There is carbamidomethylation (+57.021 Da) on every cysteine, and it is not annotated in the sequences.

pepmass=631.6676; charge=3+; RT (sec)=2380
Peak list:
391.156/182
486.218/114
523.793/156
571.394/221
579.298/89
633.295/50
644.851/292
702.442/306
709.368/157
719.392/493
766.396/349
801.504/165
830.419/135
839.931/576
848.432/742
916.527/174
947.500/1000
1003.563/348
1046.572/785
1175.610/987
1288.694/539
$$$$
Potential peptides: {"TLFNELEVVEGMKLDR": "50%", "TLFNELEVVEGMKIDR": "50%"}
Interpreted peaks, taking the likeliest candidate: {"internal-NELE": 486.218, "y9++": 523.793, "y10-H2O++": 579.298, "y11++": 644.851, "y12++": 709.368, "y6": 719.392, "y13++": 766.396, "y7-H2O": 830.419, "y14++": 839.931, "y7": 848.432, "y8": 947.500, "y9": 1046.572, "y10": 1175.610, "y11": 1288.694}

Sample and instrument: The sample was taken from Arabidopsis thaliana. The sample: material: rosette leaf, StrepTactin affinity eluate. Protein cleavage by trypsin. The measurements were made on Q Exactive.